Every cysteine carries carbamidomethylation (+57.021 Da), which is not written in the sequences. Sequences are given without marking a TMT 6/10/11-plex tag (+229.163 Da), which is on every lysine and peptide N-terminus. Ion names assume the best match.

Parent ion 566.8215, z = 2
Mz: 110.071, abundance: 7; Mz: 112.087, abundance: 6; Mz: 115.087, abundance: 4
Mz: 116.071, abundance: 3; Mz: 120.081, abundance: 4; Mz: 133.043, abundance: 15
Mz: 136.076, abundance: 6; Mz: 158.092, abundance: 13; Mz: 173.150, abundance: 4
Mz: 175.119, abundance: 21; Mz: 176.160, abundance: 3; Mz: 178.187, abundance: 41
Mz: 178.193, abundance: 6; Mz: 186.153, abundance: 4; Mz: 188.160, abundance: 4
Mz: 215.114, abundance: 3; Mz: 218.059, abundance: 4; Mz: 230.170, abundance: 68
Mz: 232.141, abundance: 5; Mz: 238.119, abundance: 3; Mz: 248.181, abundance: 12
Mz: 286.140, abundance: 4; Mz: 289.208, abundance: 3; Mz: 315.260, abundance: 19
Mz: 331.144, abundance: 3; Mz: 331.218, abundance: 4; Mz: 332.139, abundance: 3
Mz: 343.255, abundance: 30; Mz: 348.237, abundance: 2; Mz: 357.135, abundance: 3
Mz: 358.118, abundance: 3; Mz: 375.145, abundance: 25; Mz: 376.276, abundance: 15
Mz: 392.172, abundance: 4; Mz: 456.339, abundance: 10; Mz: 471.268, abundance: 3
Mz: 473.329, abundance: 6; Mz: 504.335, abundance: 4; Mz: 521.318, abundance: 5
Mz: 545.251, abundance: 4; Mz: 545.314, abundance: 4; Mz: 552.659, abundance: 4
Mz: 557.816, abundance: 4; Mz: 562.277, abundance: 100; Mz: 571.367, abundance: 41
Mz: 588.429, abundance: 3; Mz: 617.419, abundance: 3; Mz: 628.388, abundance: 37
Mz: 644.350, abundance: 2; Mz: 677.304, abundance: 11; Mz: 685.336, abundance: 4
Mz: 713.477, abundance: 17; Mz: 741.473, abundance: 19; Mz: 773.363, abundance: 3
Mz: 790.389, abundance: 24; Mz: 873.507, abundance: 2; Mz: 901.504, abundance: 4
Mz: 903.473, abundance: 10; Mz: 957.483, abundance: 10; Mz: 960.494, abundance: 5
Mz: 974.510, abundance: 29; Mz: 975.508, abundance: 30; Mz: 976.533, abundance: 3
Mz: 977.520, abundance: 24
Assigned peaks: 175.119 y1 +R | 232.141 y2 +G | 392.172 y3 +C | 562.277 y5 +GI | 677.304 y6 +D | 790.389 y7 +I | 343.255 b1 +I | 456.339 b2 +I | 571.367 b3 +D | 628.388 b4 +G | 741.473 b5 +I | 901.504 b6 +C | 158.092 y1-NH3 | 215.114 y2-NH3 | 375.145 y3-NH3 | 545.251 y5-NH3 | 773.363 y7-NH3 | 315.260 a1 | 713.477 a5 | 873.507 a6 | 557.816 precursor-H2O++ | 218.059 CG internal | 286.140 IDG internal | 331.144 GIC internal | 112.087 imm. R-NH3 | 133.043 imm. C(cam) | 230.170 cleaved tag
Proposed peptide: IIDGICGR, 99%
Modified residues: only the fixed ones | Formula: C45[13C]4H86N13[15N]O14S | Precursor error: +1.0 ppm | Matched intensity: 64% | Organism: Homo sapiens | Measured neutral mass: 1131.628 Da | Residues the ladder does not order: none

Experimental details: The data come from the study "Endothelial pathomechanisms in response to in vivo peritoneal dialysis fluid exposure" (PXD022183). The origin of the sample is Homo sapiens. The proteins underwent trypsin digestion. Acquisition: HCD on Q Exactive.